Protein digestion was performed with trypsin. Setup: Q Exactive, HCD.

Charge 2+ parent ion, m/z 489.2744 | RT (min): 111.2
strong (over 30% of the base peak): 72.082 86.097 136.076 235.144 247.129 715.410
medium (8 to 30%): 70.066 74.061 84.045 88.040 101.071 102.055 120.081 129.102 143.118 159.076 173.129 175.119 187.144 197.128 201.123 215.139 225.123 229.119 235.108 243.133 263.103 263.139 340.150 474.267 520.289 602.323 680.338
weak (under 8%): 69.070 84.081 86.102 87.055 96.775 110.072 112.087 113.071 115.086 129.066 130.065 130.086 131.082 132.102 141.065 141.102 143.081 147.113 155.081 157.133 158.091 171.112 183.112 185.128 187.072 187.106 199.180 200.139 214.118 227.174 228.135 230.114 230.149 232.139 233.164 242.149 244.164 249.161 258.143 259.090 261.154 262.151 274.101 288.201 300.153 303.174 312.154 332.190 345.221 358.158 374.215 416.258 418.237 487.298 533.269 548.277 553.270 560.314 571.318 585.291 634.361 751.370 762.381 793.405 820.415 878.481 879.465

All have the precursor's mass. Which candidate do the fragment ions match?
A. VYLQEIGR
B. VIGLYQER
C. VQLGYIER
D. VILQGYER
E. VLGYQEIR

Candidate A, VYLQEIGR. Count of matched b and y ions: 8 for A, 2 for B, 3 for C, 2 for D and 3 for E.

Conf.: 99%
Ion assignments: imm. V 72.082, imm. E-H2O 84.045, imm. L/I 86.097, imm. Q 101.071, imm. E 102.055, imm. R-NH3 112.087, imm. Y 136.076, y1-NH3 158.091, y1 175.119, y2 232.139, a2 235.144, b2 263.139, internal-EIG 300.153, y3 345.221, y4 474.267, y5-NH3 585.291, y5 602.323, y6 715.410, y7 878.481